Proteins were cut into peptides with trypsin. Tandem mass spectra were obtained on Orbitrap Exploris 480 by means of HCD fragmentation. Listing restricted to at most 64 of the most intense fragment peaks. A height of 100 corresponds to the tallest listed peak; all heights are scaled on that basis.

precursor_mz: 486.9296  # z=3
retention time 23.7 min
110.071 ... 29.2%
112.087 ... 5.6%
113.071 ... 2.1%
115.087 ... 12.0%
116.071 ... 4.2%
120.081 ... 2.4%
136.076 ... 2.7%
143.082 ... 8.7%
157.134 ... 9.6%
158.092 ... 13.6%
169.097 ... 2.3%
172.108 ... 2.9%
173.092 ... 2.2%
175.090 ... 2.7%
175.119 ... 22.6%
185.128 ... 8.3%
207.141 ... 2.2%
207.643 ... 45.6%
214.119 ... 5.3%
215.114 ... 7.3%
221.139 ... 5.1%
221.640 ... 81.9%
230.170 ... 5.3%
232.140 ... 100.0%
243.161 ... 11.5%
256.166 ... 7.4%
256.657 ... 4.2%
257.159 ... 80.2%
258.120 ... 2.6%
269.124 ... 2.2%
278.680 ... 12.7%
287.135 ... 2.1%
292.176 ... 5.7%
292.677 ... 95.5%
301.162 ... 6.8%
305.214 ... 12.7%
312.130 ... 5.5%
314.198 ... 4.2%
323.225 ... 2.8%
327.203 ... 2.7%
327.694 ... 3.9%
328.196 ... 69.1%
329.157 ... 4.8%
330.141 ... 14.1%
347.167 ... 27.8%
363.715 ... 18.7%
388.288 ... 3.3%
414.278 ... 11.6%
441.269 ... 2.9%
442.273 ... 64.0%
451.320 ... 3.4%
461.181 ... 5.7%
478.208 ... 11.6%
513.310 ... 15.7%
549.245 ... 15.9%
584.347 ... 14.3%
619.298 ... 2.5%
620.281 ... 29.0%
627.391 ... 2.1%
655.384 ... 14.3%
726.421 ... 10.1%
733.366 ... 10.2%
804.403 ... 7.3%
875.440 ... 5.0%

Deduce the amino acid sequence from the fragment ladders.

A precursor at m/z 486.9296 with charge 3+ means a neutral mass of 1457.767 Da.

The y ladder begins at 19.018 (water plus a proton) and is read from the C-terminus:
y1 175.119: +156.101 = R
y2 232.140: +57.021 = G
y3 347.167: +115.027 = possibly D
y4 478.208: +131.041 = M
y5 549.245: +71.037 = A
y6 620.281: +71.036 = A
y7 733.366: +113.085 = L/I
y8 804.403: +71.037 = A
y9 875.440: +71.037 = A
Interval from the last y ion to the full peptide (MH+): 583.33 = a gap (residues unknown)

Here is the b series, read from the N-terminus and starting from a proton (1.007):
b1 442.273: +441.266 = H with the terminal +304.21
b2 513.310: +71.037 = A
b3 584.347: +71.037 = A
b4 655.384: +71.037 = A
b5 726.421: +71.037 = A

Combined: (tmtpro)-HAAAALAAM(115.027 Da)GR. These steps give only the mass of each gap. L = Leu or Ile.

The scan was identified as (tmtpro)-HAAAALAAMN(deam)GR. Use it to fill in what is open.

- N(deam): calculated 115.027, observed 115.027
Calculated mass 1457.773 Da; observed 1457.767 Da.

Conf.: 99%
Matched peaks:
| m/z | ion |
|---|---|
| 175.119 | y1 |
| 232.140 | y2 |
| 347.167 | y3 |
| 478.208 | y4 |
| 549.245 | y5 |
| 620.281 | y6 |
| 733.366 | y7 |
| 804.403 | y8 |
| 875.440 | y9 |
| 442.273 | b1 |
| 221.640 | b1++ |
| 513.310 | b2 |
| 257.159 | b2++ |
| 584.347 | b3 |
| 292.677 | b3++ |
| 655.384 | b4 |
| 328.196 | b4++ |
| 726.421 | b5 |
| 363.715 | b5++ |
| 158.092 | y1-NH3 |
| 215.114 | y2-NH3 |
| 329.157 | y3-H2O |
| 330.141 | y3-NH3 |
| 461.181 | y4-NH3 |
| 414.278 | a1 |
| 627.391 | a4 |
| 115.087 | int(AA-CO) |
| 143.082 | int(AA) |
| 157.134 | int(AL-CO) |
| 185.128 | int(AL) |
| 214.119 | int(AAA) |
| 256.166 | int(AAL) |
| 327.203 | int(AAAL) |
| 110.071 | Imm-H |
| 112.087 | Imm-R-NH3 |
| 305.214 | tag ion |